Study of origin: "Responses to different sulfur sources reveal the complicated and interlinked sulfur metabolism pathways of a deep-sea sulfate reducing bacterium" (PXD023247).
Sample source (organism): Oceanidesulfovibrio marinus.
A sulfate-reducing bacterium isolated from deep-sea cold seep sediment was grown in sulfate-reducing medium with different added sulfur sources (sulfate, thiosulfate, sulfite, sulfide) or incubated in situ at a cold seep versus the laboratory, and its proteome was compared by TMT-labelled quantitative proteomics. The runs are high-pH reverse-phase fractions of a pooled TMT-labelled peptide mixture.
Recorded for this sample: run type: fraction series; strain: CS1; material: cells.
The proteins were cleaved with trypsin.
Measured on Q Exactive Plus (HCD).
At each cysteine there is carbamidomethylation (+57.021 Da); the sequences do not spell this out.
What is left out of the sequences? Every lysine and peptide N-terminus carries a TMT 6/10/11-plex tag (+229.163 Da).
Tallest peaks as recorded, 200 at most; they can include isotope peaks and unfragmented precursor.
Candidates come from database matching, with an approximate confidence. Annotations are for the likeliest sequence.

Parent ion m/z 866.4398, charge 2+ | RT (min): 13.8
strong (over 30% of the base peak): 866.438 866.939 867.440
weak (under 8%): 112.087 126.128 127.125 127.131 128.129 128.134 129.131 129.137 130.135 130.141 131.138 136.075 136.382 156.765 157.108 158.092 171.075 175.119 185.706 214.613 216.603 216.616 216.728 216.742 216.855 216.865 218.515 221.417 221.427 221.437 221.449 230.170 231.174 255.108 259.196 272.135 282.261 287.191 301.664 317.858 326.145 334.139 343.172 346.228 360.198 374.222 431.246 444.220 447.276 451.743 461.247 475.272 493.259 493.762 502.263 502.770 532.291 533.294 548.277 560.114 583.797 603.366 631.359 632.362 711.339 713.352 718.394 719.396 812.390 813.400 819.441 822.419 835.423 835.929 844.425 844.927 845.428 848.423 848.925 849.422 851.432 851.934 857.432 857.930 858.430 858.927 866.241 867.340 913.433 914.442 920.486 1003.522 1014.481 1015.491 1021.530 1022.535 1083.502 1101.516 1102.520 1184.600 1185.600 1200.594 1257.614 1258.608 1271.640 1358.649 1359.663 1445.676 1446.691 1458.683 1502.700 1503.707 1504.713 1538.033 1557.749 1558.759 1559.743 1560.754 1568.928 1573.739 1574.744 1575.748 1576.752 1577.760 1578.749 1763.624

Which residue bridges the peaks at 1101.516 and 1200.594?
Subtraction gives 99.078, which matches the residue mass of valine (V) (99.068).

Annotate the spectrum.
{"175.119": "y1", "360.198": "y3", "461.247": "y4", "548.277": "y5", "711.339": "y6", "812.390": "y7", "913.433": "y8", "1014.481": "y9", "1101.516": "y10", "1200.594": "y11", "1257.614": "y12", "1358.649": "y13", "1445.676": "y14", "287.191": "b1", "374.222": "b2", "475.272": "b3", "532.291": "b4", "631.359": "b5", "718.394": "b6", "819.441": "b7", "920.486": "b8", "1021.530": "b9", "1184.600": "b10", "1271.640": "b11", "1557.749": "b14", "157.108": "y1-H2O", "158.092": "y1-NH3", "272.135": "y2-NH3", "343.172": "y3-NH3", "444.220": "y4-NH3", "1083.502": "y10-H2O", "1003.522": "b9-H2O", "259.196": "a1", "346.228": "a2", "447.276": "a3", "603.366": "a5", "857.432": "precursor-H2O++", "866.438": "precursor++", "112.087": "imm(R-NH3)", "136.075": "imm(Y)", "230.170": "whole tag", "126.128": "reporter ion", "127.125": "reporter ion", "127.131": "reporter ion", "128.129": "reporter ion", "128.134": "reporter ion", "129.131": "reporter ion", "129.137": "reporter ion", "130.135": "reporter ion", "130.141": "reporter ion", "131.138": "reporter ion", "231.174": "whole tag isotope", "533.294": "b4 isotope", "632.362": "b5 isotope", "719.396": "b6 isotope", "813.400": "y7 isotope", "857.930": "precursor-H2O++ isotope", "858.430": "precursor-H2O++ 2nd isotope", "858.927": "precursor-H2O++ 3rd isotope", "866.939": "precursor++ isotope", "867.440": "precursor++ 2nd isotope", "914.442": "y8 isotope", "1015.491": "y9 isotope", "1022.535": "b9 isotope", "1102.520": "y10 isotope", "1185.600": "b10 isotope", "1258.608": "y12 isotope", "1359.663": "y13 isotope", "1446.691": "y14 isotope", "1558.759": "b14 isotope"}

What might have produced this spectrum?
1. GSTGVSTTTYSTANR, 99%

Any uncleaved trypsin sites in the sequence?
There are none.